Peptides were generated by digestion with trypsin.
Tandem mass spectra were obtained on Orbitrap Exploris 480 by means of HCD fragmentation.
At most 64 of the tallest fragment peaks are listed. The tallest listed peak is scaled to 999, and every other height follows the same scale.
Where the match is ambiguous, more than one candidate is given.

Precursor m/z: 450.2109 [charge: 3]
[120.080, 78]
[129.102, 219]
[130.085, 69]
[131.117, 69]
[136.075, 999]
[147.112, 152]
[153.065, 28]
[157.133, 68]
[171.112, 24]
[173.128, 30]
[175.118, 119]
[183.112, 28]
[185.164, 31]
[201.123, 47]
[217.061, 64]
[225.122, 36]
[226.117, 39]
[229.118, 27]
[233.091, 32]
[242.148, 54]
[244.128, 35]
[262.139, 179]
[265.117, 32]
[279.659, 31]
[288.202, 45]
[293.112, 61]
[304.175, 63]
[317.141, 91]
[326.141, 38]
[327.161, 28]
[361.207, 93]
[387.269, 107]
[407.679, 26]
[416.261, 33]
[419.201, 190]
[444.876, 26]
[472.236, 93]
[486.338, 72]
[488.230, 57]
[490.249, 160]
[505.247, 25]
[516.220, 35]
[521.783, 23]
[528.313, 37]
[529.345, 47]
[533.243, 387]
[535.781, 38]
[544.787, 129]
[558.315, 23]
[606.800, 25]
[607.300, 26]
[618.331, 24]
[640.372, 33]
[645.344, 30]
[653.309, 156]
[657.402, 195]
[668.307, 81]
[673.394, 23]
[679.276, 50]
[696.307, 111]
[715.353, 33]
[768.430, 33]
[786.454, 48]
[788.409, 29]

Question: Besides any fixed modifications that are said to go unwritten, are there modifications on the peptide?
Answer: No, none to report.

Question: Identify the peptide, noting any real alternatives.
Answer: RFDNYYEVDK (confident)

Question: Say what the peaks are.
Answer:
y1 147.11
y2 262.14
y3 361.21
y4 490.25
y5 653.31
y5 2+ 327.16
b2 304.18
b3 419.20
b4 533.24
b5 696.31
y1-H2O 129.10
y1-NH3 130.09
y2-H2O 244.13
y4-H2O 472.24
b4-NH3 516.22
b5-NH3 679.28
a4 505.25
a5 668.31
EV-CO internal 201.12
EV internal 229.12
YE-CO internal 265.12
YE internal 293.11
imm(F) 120.08
imm(Y) 136.08

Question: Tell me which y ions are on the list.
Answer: y1, y2, y3, y4 and y5.

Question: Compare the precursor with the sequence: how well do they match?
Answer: m/z calculated: 450.2105. Resulting error: +1.0 ppm.